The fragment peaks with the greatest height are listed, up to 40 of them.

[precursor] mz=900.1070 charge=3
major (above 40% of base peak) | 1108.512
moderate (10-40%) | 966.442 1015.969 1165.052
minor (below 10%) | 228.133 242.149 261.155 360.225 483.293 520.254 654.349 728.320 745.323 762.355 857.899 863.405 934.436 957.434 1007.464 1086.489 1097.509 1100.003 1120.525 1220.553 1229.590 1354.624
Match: AAVQLWVSERPSYNYATNQC[Carbamidomethyl]VGGK (prob. 0.90)
Formula: C118H180N34O37S; Theoretical neutral mass: 2697.2969 Da; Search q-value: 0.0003; Precursor neutral mass: 2697.299 Da; Stretches of unproven order: A1-V3, W6-E9, R10-N14, N18-Q19, G22-K24
Identified fragments: 261.16 y(3), 360.23 y(4), 520.25 y(5), 762.36 y(7), 863.41 y(8), 934.44 y(9), 1097.51 y(10), 857.90 y(15)++, 1108.51 y(19)++, 1165.05 y(20)++, 242.15 b(3), 483.29 b(5), 745.32 y(7)-NH3, 957.43 y(17)-NH3++, 1100.00 y(19)-NH3++, 1220.55 y(21)-NH3++, 654.35 b(12)-NH3++, 228.13 int VQ

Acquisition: The proteins were cleaved with trypsin. Acquisition instrument: Q Exactive.